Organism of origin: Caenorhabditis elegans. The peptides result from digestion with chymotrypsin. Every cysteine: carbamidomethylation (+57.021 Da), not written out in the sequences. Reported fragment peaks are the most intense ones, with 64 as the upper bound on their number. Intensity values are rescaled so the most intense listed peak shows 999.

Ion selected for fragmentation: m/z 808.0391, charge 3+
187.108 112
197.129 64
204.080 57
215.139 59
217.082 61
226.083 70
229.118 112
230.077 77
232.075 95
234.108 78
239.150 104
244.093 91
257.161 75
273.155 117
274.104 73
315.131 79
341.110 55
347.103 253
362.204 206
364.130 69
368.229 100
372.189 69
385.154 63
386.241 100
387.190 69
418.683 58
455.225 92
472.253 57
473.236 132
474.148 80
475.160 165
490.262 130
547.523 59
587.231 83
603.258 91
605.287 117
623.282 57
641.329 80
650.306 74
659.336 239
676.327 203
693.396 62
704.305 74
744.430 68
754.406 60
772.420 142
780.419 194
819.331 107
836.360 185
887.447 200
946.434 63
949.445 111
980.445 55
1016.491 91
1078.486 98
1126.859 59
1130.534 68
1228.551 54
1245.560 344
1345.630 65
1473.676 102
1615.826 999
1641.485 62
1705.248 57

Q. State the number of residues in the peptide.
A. Its length is 22 residues.

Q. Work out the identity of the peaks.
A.
y2	234.108
y3	362.204
y4	490.262
y5	605.287
y6	676.327
y7	836.360
y7²⁺	418.683
y8	949.445
y9	1078.486
b3	273.155
b4	386.241
b7	659.336
b8	772.420
b9	887.447
b10	1016.491
b11	1130.534
b12	1245.560
b12²⁺	623.282
b14	1473.676
y2-NH3	217.082
y4-H2O	472.253
y4-NH3	473.236
y7-NH3	819.331
b4-H2O	368.229
b7-H2O	641.329
b8-H2O	754.406
a8	744.430
int(CA-CO)	204.080
int(EN-H2O)	226.083
int(ID)	229.118
int(ND)	230.077
int(CA)	232.075
int(EN)	244.093
int(QK)	257.161
int(SGE)	274.104
int(ADQ)	315.131
int(CAD)	347.103
int(DQK)	372.189
int(LSGE)	387.190
int(DEND)	474.148
int(CADQ)	475.160

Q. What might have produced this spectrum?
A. SGKLSGEIDENDVEICADQKTN
Confidence: confident

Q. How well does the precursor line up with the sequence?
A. Theoretical m/z 808.0395; mass error -0.5 ppm.

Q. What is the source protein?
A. NudC domain-containing protein 1 (C44E4.5, A6PVA1), residues 299 to 320.

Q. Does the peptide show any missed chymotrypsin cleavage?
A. The number of missed sites is 1: after L4.

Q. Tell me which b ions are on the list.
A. b3, b4, b7, b8, b9, b10, b11, b12 and b14.